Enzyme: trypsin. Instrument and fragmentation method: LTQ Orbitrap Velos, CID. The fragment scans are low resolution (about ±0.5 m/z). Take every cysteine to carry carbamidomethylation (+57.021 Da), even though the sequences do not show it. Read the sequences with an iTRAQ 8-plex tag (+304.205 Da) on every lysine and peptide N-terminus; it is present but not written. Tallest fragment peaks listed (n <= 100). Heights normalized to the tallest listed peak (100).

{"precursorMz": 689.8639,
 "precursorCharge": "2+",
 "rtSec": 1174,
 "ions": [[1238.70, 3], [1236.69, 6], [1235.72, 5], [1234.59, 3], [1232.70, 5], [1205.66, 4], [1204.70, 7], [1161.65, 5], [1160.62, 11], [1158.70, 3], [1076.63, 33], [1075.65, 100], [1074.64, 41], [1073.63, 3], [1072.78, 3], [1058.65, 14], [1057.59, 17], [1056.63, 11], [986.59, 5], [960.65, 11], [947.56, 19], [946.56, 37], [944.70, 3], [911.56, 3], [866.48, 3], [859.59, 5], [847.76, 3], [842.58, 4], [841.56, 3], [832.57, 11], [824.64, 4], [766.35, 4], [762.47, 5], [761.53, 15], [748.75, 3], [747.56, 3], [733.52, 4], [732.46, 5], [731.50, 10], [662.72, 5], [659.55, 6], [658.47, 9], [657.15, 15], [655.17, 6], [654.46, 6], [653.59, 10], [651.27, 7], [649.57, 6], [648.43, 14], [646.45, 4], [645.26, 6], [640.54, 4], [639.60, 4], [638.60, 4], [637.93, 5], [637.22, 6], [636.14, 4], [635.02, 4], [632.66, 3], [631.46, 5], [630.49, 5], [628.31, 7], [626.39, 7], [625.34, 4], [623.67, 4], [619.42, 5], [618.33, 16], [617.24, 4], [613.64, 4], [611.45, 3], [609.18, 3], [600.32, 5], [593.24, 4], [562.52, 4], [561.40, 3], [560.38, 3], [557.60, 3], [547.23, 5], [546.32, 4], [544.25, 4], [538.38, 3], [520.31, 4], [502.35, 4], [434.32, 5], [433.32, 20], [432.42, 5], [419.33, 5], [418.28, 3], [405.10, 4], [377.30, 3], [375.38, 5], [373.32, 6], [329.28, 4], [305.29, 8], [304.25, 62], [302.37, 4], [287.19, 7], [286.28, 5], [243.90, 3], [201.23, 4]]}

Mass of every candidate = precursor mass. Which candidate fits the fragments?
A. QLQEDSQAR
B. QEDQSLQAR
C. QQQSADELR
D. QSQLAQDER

Result: D, QSQLAQDER. The counts of b and y ions that match are 4 for A, 6 for B, 6 for C and 15 for D.

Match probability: 99%
Peak annotations: y2-H2O at 286.28; y2-NH3 at 287.19; y2 at 304.25; y3 at 419.33; b1 at 433.32; b1 iso1 at 434.32; b2-H2O at 502.35; b2 at 520.31; y4 at 547.23; y5-H2O at 600.32; y5 at 618.33; y5 iso1 at 619.42; b3-H2O at 630.49; b3 at 648.43; b3 iso1 at 649.57; y6 at 731.50; y6 iso1 at 732.46; b4 at 761.53; b4 iso1 at 762.47; b5 at 832.57; y7-H2O at 841.56; y7 at 859.59; y8 at 946.56; y8 iso1 at 947.56; b6 at 960.65; b7-H2O at 1057.59; b7 at 1075.65; b7 iso1 at 1076.63; b8 at 1204.70; b8 iso1 at 1205.66